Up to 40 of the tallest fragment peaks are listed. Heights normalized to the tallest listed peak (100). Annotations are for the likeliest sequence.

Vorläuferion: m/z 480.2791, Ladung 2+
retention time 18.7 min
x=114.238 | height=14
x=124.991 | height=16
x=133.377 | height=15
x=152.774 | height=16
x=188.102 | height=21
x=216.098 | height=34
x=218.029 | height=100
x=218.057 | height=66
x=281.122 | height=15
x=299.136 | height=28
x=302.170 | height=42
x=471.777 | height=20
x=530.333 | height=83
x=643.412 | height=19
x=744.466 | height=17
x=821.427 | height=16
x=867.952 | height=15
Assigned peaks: 530.333 [y4+] | 643.412 [y5+] | 744.466 [y6+] | 216.098 [b2+] | 299.136 [b3-H2O+] | 188.102 [a2+]
Best candidate: NTTIPTK(+57.02)K, very weak, 35%; else something else, moderate, 65%
Observed mass: 958.544 Da

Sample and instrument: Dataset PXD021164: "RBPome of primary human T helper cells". Source species: Homo sapiens. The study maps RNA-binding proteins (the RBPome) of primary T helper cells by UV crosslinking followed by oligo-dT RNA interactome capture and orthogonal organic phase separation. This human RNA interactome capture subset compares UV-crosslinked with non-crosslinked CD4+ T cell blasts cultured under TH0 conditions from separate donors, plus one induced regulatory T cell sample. Recorded for this sample: material: CD4+ T helper cells (TH0 culture); treatment: no UV crosslinking; extract: oligo-dT RNA interactome capture eluate, RNase treated. Peptides were generated by digestion with trypsin. Acquisition: HCD on Q Exactive HF.